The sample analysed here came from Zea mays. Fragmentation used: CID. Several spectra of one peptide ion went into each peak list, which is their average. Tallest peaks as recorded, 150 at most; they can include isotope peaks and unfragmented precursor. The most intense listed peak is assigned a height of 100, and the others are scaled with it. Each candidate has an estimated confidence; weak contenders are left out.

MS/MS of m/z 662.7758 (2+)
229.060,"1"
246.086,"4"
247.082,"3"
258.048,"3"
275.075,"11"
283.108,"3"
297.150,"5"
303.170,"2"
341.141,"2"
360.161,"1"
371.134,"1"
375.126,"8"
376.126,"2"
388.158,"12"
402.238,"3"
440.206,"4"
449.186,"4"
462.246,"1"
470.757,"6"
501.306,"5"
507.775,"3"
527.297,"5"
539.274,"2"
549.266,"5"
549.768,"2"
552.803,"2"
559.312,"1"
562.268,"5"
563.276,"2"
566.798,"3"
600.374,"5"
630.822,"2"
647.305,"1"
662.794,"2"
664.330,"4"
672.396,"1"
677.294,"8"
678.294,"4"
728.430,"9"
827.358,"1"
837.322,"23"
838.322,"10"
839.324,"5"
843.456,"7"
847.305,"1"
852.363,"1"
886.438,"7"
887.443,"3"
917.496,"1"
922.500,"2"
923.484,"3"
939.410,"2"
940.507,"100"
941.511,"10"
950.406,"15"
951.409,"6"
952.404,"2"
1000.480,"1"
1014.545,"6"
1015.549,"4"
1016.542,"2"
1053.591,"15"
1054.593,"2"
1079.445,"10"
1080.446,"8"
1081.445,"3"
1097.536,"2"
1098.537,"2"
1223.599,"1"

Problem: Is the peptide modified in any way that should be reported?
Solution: Yes, the peptide is modified: carbamidomethylation on C5 and carbamidomethylation on C8.

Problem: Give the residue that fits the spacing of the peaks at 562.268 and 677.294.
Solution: Observed difference: 115.026. Matching residue: aspartate (D). Residue mass: 115.027.

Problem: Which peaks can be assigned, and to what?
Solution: 229.060: b2-NH3; 246.086: b2; 375.126: b3; 376.126: b3 isotope; 388.158: IC[Carbamidomethyl]N internal; 449.186: y3; 562.268: y4; 563.276: y4 isotope; 677.294: y5; 678.294: y5 isotope; 837.322: y6; 838.322: y6 isotope; 839.324: y6 2nd isotope; 950.406: y7; 951.409: y7 isotope; 952.404: y7 2nd isotope; 1079.445: y8; 1080.446: y8 isotope; 1081.445: y8 2nd isotope

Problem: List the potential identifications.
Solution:
  NMEIC[Carbamidomethyl]DIC[Carbamidomethyl]NR, very strong, 99%

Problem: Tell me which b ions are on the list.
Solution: b2 and b3.

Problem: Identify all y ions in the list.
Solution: y3, y4, y5, y6, y7 and y8.

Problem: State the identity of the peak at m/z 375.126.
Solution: m/z 375.126 is assigned as b3, that is, the first 3 residues (NME), charge 1+.